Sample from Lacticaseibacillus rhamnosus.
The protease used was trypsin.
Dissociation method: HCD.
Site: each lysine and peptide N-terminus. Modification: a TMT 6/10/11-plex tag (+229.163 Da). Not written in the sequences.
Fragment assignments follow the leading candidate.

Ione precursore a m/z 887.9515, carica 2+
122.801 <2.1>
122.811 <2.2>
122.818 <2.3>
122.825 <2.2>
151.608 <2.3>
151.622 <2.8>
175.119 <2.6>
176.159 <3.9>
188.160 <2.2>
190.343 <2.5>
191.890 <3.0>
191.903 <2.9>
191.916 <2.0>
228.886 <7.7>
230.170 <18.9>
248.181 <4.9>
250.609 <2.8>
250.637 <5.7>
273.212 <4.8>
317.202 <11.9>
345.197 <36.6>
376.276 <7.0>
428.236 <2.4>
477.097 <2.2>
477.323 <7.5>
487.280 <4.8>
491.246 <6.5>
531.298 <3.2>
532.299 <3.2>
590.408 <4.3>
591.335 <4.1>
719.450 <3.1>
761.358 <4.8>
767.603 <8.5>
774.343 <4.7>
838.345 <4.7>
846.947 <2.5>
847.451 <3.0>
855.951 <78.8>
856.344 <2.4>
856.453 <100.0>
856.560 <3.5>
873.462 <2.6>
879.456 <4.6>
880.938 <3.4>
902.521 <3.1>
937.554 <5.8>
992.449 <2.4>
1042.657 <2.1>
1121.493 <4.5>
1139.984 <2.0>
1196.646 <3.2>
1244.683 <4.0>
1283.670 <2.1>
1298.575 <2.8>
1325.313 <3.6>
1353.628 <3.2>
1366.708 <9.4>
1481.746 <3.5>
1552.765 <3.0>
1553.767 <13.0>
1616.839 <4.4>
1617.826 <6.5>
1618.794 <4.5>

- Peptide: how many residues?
  12 residues.

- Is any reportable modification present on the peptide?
  Yes, it bears deamidation on N1 and oxidation on M2.

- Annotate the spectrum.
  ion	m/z
y1	376.276
y2	477.323
y3	590.408
y4	719.450
y6	937.554
y9	1196.646
y10	1283.670
b1	345.197
b6	838.345
b10	1298.575
y11-CH4SO	1366.708
b2-CH4SO	428.236
b6-CH4SO	774.343
b8-CH4SO	992.449
b9-CH4SO	1121.493
a1	317.202
prec-CH4SO++	855.951
intact tag	230.170
prec-CH4SO++ isotope	856.453

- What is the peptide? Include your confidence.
  N[+0.9840]M[+15.9949]SGSDFAEITK (prob. 99%)

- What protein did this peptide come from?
  Large ribosomal subunit protein uL2 (rplB, A0A2A5L381), residues 15 to 26.

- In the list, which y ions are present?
  y1, y2, y3, y4, y6, y9 and y10.

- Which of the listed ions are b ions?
  b1, b6 and b10.